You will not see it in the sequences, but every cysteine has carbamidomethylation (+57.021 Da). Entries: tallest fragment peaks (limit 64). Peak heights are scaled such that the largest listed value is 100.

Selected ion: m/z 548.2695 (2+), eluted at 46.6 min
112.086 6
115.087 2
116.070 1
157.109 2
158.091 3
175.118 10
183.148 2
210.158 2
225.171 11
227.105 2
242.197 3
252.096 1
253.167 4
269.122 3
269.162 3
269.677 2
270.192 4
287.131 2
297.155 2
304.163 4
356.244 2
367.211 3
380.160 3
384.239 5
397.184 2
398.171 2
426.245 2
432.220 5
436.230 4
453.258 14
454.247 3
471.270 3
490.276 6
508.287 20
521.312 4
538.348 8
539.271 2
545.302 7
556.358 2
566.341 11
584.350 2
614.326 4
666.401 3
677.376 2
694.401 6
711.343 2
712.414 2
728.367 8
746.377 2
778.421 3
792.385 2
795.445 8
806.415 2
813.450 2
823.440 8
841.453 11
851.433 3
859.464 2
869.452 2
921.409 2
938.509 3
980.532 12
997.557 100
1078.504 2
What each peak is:
b4-H3PO4	453.258
y7-H3PO4	841.453
b5-H3PO4	566.341
y1	175.118
y6-H3PO4	728.367
b7-H3PO4	823.440
y4	545.302
b6-H3PO4	694.401
imm. R-NH3	112.086
b3	384.239
y3	432.220
y5-H3PO4	614.326
b2	270.192
b2-NH3	253.167
y2	304.163
b3-NH3	367.211
a2	242.197
y1-NH3	158.091
prec-H2O²⁺	539.271
y1-H2O	157.109
y2-NH3	287.131
a3	356.244
b6	792.385
b7	921.409
First choice: RLNS[+79.9663]IQER
Estimated probability: 99%
Explained intensity: 35% | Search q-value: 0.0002

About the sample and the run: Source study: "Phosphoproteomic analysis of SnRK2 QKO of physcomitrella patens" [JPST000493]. Sample conditions: organism: Physcomitrella patens. Enzymatic digestion was performed using trypsin. Acquisition instrument: TripleTOF 5600.